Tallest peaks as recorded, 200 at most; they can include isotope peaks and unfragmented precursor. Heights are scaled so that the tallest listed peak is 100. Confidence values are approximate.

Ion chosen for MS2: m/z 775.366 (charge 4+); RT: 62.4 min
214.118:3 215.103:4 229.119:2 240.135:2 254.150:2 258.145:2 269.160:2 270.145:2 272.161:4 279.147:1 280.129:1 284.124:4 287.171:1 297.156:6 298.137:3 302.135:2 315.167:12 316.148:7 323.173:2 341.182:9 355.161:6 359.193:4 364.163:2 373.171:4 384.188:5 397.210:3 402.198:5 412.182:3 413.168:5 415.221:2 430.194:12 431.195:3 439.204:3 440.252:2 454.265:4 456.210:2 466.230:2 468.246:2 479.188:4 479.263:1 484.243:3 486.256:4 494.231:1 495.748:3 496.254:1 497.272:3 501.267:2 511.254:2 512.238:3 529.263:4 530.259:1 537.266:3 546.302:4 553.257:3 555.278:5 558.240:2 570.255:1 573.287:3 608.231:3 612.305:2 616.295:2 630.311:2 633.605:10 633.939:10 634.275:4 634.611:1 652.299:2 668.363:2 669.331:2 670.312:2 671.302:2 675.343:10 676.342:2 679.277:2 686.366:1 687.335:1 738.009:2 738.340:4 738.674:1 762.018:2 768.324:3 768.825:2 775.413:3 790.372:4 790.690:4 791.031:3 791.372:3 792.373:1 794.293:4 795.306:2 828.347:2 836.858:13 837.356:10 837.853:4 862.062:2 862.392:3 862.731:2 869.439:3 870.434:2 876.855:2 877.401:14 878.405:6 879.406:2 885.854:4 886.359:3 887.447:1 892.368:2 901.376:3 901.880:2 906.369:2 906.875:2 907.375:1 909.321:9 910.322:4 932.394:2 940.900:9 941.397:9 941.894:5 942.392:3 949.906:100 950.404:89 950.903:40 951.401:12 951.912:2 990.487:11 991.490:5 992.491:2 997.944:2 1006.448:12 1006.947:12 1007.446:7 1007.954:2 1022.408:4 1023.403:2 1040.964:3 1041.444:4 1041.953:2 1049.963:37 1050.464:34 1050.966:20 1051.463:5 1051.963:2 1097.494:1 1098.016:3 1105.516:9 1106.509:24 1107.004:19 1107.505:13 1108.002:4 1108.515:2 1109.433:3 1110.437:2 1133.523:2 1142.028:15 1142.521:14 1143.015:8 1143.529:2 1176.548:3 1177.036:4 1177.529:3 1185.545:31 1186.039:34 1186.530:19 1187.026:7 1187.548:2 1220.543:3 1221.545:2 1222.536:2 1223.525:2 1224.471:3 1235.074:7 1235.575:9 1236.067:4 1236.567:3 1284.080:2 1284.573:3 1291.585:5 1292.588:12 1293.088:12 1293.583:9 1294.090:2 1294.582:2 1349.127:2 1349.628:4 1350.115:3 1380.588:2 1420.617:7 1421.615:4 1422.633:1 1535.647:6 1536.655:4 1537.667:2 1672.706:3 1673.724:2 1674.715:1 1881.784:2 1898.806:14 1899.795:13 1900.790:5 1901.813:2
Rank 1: TVNSLN(deam)VSAISIPEHDEADDISDENREK
Assignment confidence: 99%
Alternative assignments: none close
Mods: deamidation on N6 | Cleavages seen: 22 of 27 | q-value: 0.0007 | Taxon: Cricetulus griseus
Fragment annotation: int(VN) 214.12; int(N(deam)V) 215.10; int(LN(deam)) 229.12; int(SAI-H2O) 254.15; y(2)-H2O 258.15; int(SAI) 272.16; int(N(deam)VS-H2O) 284.12; a(3) 287.17; b(3)-H2O 297.16; b(3)-NH3 298.14; int(N(deam)VS) 302.14; b(3) 315.17; int(SLN(deam)) 316.15; int(SAIS) 359.19; int(PEH) 364.16; int(N(deam)VSA) 373.17; b(4)-H2O 384.19; b(4) 402.20; int(SLN(deam)V) 415.22; y(7)-H2O²⁺ 430.19; y(7)²⁺ 439.20; int(PEHD) 479.19; y(8)²⁺ 495.75; y(8)²⁺ isotope 496.25; b(5)-H2O 497.27; y(4) 546.30; y(9)²⁺ 553.26; y(14)³⁺ 558.24; int(PEHDE) 608.23; b(6)-H2O 612.31; b(6) 630.31; y(16)³⁺ 633.61; y(16)³⁺ isotope 633.94; y(16)³⁺ 2nd isotope 634.28; y(16)³⁺ 3rd isotope 634.61; y(17)³⁺ 671.30; y(5) 675.34; y(5) isotope 676.34; y(19)³⁺ 738.01; y(19)³⁺ isotope 738.34; y(19)³⁺ 2nd isotope 738.67; y(13)²⁺ 768.32; y(13)²⁺ isotope 768.83; y(6) 790.37; y(21)³⁺ 790.69; y(21)³⁺ isotope 791.03; y(21)³⁺ 2nd isotope 791.37; y(14)-NH3²⁺ 828.35; y(14)²⁺ 836.86; y(14)²⁺ isotope 837.36; y(14)²⁺ 2nd isotope 837.85; y(23)³⁺ 862.06; y(23)³⁺ isotope 862.39; y(23)³⁺ 2nd isotope 862.73; b(9)-H2O 869.44; y(7) 877.40; y(7) isotope 878.41; y(7) 2nd isotope 879.41; b(9) 887.45; y(15)-H2O²⁺ 892.37; y(15)²⁺ 901.38; y(15)²⁺ isotope 901.88; y(16)-H2O²⁺ 940.90; y(16)-H2O²⁺ isotope 941.40; y(16)-H2O²⁺ 2nd isotope 941.89; y(16)-H2O²⁺ 3rd isotope 942.39; y(16)²⁺ 949.91; y(16)²⁺ isotope 950.40; y(16)²⁺ 2nd isotope 950.90; y(16)²⁺ 3rd isotope 951.40; y(8) 990.49; y(8) isotope 991.49; y(8) 2nd isotope 992.49; y(17)-NH3²⁺ 997.94; y(17)²⁺ 1006.45; y(17)²⁺ isotope 1006.95; y(17)²⁺ 2nd isotope 1007.45; y(17)²⁺ 3rd isotope 1007.95; y(18)-H2O²⁺ 1040.96; y(18)-NH3²⁺ 1041.44; y(18)-NH3²⁺ isotope 1041.95; y(18)²⁺ 1049.96; y(18)²⁺ isotope 1050.46; y(18)²⁺ 2nd isotope 1050.97; y(18)²⁺ 3rd isotope 1051.46; y(19)-H2O²⁺ 1097.49; y(9) 1105.52; y(19)²⁺ 1106.51; y(19)²⁺ isotope 1107.00; y(19)²⁺ 2nd isotope 1107.51; y(19)²⁺ 3rd isotope 1108.00; y(20)-NH3²⁺ 1133.52; y(20)²⁺ 1142.03; y(20)²⁺ isotope 1142.52; y(20)²⁺ 2nd isotope 1143.02; y(21)-H2O²⁺ 1176.55; y(21)-NH3²⁺ 1177.04; y(21)-NH3²⁺ isotope 1177.53; y(21)²⁺ 1185.55; y(21)²⁺ isotope 1186.04; y(21)²⁺ 2nd isotope 1186.53; y(21)²⁺ 3rd isotope 1187.03; y(10) 1220.54; y(10) isotope 1221.55; y(22)²⁺ 1235.07; y(22)²⁺ isotope 1235.58; y(22)²⁺ 2nd isotope 1236.07; y(22)²⁺ 3rd isotope 1236.57; y(23)-NH3²⁺ 1284.08; y(23)-NH3²⁺ isotope 1284.57; y(11) 1291.59; y(23)²⁺ 1292.59; y(23)²⁺ isotope 1293.09; y(23)²⁺ 2nd isotope 1293.58; y(23)²⁺ 3rd isotope 1294.09; y(24)²⁺ 1349.13; y(24)²⁺ isotope 1349.63; y(12) 1420.62; y(12) isotope 1421.62; y(13) 1535.65; y(13) isotope 1536.66; y(13) 2nd isotope 1537.67; y(14) 1672.71; y(16)-NH3 1881.78; y(16) 1898.81; y(16) isotope 1899.80; y(16) 2nd isotope 1900.79

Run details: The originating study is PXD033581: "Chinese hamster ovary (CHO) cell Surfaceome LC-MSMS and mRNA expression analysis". The sample was sourced from Cricetulus griseus. Recorded for this sample: strain: CHO cells; material: cells; extract: cell surface capture N-glycopeptides (biotin hydrazide, streptavidin, PNGaseF release). Cleaved with trypsin. Instrument used: Q Exactive HF-X.